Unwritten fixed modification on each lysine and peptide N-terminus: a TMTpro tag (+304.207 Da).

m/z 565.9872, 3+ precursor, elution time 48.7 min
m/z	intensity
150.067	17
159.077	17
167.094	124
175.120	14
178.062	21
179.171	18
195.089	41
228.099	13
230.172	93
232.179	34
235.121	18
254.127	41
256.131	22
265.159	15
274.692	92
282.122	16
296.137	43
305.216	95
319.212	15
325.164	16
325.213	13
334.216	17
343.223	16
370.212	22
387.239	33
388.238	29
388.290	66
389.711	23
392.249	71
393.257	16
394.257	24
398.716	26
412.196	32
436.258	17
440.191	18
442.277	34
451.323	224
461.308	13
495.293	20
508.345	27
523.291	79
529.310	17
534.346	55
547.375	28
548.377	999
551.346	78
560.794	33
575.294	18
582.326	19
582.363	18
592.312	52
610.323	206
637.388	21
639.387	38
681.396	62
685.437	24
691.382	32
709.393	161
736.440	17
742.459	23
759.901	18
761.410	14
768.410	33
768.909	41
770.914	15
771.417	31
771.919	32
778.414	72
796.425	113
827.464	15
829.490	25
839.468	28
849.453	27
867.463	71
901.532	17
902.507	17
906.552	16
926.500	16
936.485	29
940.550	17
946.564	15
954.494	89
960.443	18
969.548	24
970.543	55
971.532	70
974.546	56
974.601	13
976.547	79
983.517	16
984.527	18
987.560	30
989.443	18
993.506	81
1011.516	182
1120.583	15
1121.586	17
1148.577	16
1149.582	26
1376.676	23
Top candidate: SMSVSASGHPK
Posterior probability: 99%
Modifications: only the fixed ones
Elemental formula: C60[13C]14H124N16[15N]4O22S
Share of listed intensity explained: 66%
Backbone bonds with an ion: 10 of 10
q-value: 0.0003
Source protein: MAP/microtubule affinity-regulating kinase 3 (Mark3, A0A1Y7VNZ6)
Observed mass: 1694.940 Da
Residues the ladder does not order: none
Explained peaks:
mz,ion
548.38,y2
451.32,y1
610.32,b3
1011.52,b8
709.39,b4
167.09,int. GH-CO
796.43,b5
305.22,whole tag
274.69,y2 2+
954.49,b7
993.51,b8-H2O
523.29,b2
778.41,b5-H2O
392.25,b1
867.46,b6
681.40,a4
970.54,y7-NH3
592.31,b3-H2O
195.09,int. GH
691.38,b4-H2O
987.56,y7
936.49,b7-H2O
839.47,a6
849.45,b6-H2O
829.49,y5
969.55,y7-H2O
685.44,y3
742.46,y4
495.29,a2
582.33,a3
235.12,int. HP
984.53,a8 13C
159.08,int. SA
1121.59,a9 13C
282.12,int. SGH
926.50,a7
343.22,y3 2+
983.52,a8
1148.58,b9
1120.58,a9

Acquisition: The sample was obtained from Mus musculus. Experimental condition: run type: fraction series; material: hippocampus; fraction: 1. Proteins were proteolysed with trypsin. MS/MS on Orbitrap Exploris 480, fragmentation by HCD.